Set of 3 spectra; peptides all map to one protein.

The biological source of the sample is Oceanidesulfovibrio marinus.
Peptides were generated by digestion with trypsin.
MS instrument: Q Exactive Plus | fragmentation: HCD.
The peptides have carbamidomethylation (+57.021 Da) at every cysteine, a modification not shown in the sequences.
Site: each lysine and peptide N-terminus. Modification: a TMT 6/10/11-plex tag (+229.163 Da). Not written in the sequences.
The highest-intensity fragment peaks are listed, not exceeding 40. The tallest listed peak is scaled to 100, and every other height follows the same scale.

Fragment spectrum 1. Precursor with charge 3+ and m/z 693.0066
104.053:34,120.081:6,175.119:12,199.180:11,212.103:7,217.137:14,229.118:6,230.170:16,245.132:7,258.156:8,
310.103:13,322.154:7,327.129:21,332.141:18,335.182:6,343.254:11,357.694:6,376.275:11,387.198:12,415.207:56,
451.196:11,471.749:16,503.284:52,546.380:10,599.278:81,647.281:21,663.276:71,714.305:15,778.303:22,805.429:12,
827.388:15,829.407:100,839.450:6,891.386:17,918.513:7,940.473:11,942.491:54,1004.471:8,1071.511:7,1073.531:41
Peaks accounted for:
y_1+ +R: 175.119
y_2+ +M[Oxidation]: 322.154
y_3+ +E: 451.196
y_5+ +PD: 663.276
y_5++: 332.141
y_6+ +D: 778.303
y_7+ +L: 891.386
y_8+ +I: 1004.471
b_1+ +I: 343.254
b_2+ +C: 503.284
b_5+ +PND: 829.407
b_6+ +L: 942.491
b_7+ +M: 1073.531
y_2-CH4SO+: 258.156
y_3-CH4SO+: 387.198
y_5-CH4SO+: 599.278
y_6-CH4SO+: 714.305
y_7-CH4SO+: 827.388
y_8-CH4SO+: 940.473
y_9-CH4SO+: 1071.511
internal PN: 212.103
internal LM-CO: 217.137
internal DL: 229.118
internal LM: 245.132
internal PND: 327.129
imm(M): 104.053
whole tag: 230.170
Top hit: ICPNDLMILDPDEM[Oxidation]R
Certainty: 0.99

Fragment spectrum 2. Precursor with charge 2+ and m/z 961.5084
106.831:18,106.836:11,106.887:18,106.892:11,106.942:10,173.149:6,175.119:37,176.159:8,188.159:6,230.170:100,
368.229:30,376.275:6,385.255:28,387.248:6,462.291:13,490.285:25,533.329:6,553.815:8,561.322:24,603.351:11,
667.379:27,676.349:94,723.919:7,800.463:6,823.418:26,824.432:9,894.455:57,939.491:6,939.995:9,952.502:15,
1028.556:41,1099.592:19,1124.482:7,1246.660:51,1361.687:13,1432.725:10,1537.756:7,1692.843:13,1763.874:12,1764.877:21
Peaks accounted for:
y_1+ +R: 175.119
y_3+ +PL: 385.255
y_8+: 800.463
y_10+ +PM: 1028.556
y_11+ +A: 1099.592
y_12+ +F: 1246.660
y_13+ +D: 1361.687
y_14+ +A: 1432.725
b_2+ +PY: 490.285
b_3+ +A: 561.322
b_4+ +D: 676.349
b_5+ +F: 823.418
b_6+ +A: 894.455
b_13+: 1537.756
y_3-NH3+: 368.229
a_2+: 462.291
a_3+: 533.329
precursor-H2O++: 952.502
whole tag: 230.170
Top hit: PYADFAPMGGTSIPLR
Certainty: 0.99

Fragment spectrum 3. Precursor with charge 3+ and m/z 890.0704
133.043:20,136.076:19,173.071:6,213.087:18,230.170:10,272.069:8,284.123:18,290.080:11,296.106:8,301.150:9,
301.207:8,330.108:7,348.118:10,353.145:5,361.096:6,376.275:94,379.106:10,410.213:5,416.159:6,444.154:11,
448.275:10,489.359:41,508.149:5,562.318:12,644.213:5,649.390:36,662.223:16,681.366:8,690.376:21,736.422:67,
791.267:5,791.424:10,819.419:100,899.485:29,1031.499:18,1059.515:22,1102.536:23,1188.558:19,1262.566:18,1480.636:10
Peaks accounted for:
y_1+ +K: 376.275
y_2+ +I: 489.359
y_3+ +C: 649.390
y_4+ +S: 736.422
y_5+ +Y: 899.485
y_6+ +C: 1059.515
y_7+ +E: 1188.558
b_1+ +A: 301.207
b_2+ +F: 448.275
b_3+ +N: 562.318
b_4+ +Q: 690.376
b_5+ +E: 819.419
b_7+ +PD: 1031.499
b_8+ +A: 1102.536
b_9+ +C: 1262.566
b_10+ +W[Dioxidation]: 1480.636
a_5+: 791.424
internal PD: 213.087
internal EC-H2O: 272.069
internal PDA: 284.123
internal EC: 290.080
internal W[Dioxidation]E-H2O: 330.108
internal W[Dioxidation]E: 348.118
internal CW[Dioxidation]: 379.106
internal PDAC: 444.154
internal CW[Dioxidation]E: 508.149
internal PDACW[Dioxidation]: 662.223
internal PDACW[Dioxidation]E: 791.267
imm(C(cam)): 133.043
imm(Y): 136.076
whole tag: 230.170
Top hit: AFNQEPDACW[Dioxidation]ECYSCIK
Certainty: 0.90

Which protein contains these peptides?
Adenylyl-sulfate reductase subunit beta (aprB, A0A6P1ZM66).

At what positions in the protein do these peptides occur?
ICPNDLMILDPDEMR (24-38), AFNQEPDACWECYSCIK (39-55), PYADFAPMGGTSIPLR (66-81).

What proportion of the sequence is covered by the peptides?
48 of its 167 residues (29%).